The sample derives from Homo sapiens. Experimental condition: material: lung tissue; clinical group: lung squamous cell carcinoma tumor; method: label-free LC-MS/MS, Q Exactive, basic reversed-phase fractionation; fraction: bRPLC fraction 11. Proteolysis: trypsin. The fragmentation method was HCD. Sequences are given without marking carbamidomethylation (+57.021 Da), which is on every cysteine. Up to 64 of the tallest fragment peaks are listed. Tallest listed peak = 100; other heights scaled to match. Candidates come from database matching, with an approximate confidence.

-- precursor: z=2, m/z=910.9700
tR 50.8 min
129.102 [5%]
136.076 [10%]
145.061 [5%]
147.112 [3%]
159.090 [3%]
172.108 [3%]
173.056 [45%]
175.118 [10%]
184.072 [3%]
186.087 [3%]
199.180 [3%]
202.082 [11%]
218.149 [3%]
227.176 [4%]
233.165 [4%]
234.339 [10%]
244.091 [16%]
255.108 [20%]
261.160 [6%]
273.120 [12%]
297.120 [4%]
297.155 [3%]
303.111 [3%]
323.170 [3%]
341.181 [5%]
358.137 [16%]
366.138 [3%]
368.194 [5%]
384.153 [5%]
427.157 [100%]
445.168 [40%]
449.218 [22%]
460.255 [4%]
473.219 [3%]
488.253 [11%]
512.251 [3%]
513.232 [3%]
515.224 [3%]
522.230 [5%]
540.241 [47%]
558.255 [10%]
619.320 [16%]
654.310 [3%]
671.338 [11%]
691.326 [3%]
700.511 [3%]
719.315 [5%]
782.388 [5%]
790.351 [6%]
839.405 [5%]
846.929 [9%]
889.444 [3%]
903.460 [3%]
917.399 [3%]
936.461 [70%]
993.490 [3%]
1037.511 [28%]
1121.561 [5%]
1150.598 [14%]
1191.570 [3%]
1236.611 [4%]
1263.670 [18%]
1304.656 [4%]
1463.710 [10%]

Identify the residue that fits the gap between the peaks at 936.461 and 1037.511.
Peak-to-peak difference 101.050; matches threonine (T), residue mass 101.048.

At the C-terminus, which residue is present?
Lysine, i.e. K.

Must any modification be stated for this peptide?
Affirmative: carbamylation on the N-terminus.

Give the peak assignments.
129.102 = y1-H2O | 136.076 = Imm-Y | 145.061 = a1 | 147.112 = y1 | 173.056 = b1 | 184.072 = internal NS-H2O | 186.087 = internal AN | 199.180 = internal II-CO | 202.082 = internal NS | 218.149 = y2 | 227.176 = internal II | 244.091 = b2 | 255.108 = internal ANS-H2O | 273.120 = internal ANS | 303.111 = internal CAA | 358.137 = b3 | 427.157 = b4-H2O | 445.168 = b4 | 449.218 = y4 | 488.253 = internal PGYGL | 540.241 = b5-H2O | 558.255 = b5 | 619.320 = y6 | 654.310 = b6-NH3 | 671.338 = b6 | 782.388 = y7 | 839.405 = y8 | 936.461 = y9 | 1037.511 = y10 | 1150.598 = y11 | 1263.670 = y12

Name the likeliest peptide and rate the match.
[Carbamyl]-EANSIIITPGYGLCAAK
Certainty: high

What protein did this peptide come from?
NAD(P) transhydrogenase, mitochondrial (NNT, Q13423), residues 923 to 939.

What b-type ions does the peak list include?
b1, b2, b3, b4, b5 and b6.